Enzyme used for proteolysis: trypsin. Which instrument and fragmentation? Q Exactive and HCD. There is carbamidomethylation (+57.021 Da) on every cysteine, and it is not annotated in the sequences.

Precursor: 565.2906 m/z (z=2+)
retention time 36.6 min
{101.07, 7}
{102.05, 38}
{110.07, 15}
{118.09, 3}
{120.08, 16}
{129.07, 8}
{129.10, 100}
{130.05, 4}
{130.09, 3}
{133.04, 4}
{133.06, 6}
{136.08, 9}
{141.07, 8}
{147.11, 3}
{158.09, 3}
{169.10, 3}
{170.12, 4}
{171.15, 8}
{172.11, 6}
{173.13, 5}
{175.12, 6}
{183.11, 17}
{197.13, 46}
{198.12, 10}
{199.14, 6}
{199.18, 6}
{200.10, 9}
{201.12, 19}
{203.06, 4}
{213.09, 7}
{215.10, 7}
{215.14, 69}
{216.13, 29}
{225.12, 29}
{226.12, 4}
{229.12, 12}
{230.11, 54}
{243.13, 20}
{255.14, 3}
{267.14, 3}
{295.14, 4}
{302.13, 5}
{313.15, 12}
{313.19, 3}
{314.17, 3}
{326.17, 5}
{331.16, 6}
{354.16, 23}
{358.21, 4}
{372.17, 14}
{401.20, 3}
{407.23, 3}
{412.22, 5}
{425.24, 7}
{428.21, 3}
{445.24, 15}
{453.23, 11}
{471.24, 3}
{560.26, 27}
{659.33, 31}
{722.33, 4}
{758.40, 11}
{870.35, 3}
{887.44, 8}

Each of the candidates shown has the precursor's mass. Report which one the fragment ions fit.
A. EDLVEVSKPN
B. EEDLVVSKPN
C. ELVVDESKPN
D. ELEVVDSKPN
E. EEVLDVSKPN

Candidate D. Matched fragment ions of the b and y series: 4 for A, 4 for B, 6 for C, 11 for D and 6 for E.

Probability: 0.99
Interpreted peaks: 102.05: a1, 133.06: y1, 171.15: int. VV-CO, 198.12: int. SK-H2O, 199.14: int. VV, 201.12: int. EV-CO, 203.06: int. DS, 213.09: y2-NH3, 215.10: int. VD, 215.14: a2, 216.13: int. SK, 225.12: b2-H2O, 229.12: int. EV, 230.11: y2, 243.13: b2, 302.13: int. VDS, 313.15: int. DSK-H2O, 313.19: int. SKP, 314.17: int. VVD, 331.16: int. DSK, 354.16: b3-H2O, 358.21: y3, 372.17: b3, 401.20: int. VVDS, 428.21: y4-NH3, 445.24: y4, 453.23: b4-H2O, 471.24: b4, 560.26: y5, 659.33: y6, 758.40: y7, 887.44: y8